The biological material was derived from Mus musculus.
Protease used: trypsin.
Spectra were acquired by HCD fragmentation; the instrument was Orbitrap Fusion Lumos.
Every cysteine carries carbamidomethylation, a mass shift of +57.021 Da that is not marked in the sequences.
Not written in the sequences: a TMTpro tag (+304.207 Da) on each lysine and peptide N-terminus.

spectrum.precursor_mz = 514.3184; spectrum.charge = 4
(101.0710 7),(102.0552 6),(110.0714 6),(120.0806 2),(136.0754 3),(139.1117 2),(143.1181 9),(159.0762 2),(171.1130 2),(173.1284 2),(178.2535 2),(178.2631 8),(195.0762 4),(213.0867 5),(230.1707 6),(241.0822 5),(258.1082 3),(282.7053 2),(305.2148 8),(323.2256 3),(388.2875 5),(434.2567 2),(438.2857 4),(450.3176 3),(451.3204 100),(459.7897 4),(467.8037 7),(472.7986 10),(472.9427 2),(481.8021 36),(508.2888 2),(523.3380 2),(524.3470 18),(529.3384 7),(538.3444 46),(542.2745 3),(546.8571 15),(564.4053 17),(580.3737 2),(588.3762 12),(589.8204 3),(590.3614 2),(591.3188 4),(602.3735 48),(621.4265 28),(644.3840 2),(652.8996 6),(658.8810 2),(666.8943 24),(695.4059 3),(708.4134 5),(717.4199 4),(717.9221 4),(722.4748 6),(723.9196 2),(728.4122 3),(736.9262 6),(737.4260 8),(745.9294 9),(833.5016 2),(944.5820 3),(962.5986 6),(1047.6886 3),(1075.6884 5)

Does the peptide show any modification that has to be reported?
No modification to report.

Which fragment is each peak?
imm. Q (101.0710), imm. E (102.0552), internal GL-CO (143.1181), internal TG (159.0762), internal GL (171.1130), internal QE (258.1082), y2++ (282.7053), intact tag (305.2148), b5++ (438.2857), y1 (451.3204), b6-H2O++ (472.7986), b6++ (481.8021), b7-H2O++ (529.3384), b7++ (538.3444), y2 (564.4053), b8++ (602.3735), y3 (621.4265), b9++ (666.8943), b10-H2O++ (708.4134), b10++ (717.4199), b10++ 13C (717.9221), y4 (722.4748), b11-H2O++ (736.9262), b11-H2O++ 13C (737.4260), b11++ (745.9294), y5-H2O (833.5016), b6-H2O (944.5820), b6 (962.5986), a7 (1047.6886), b7 (1075.6884)

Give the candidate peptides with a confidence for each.
RLTVTSLQETGLK
Posterior probability: 99%

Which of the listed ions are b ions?
b5, b6, b7, b8, b9, b10 and b11.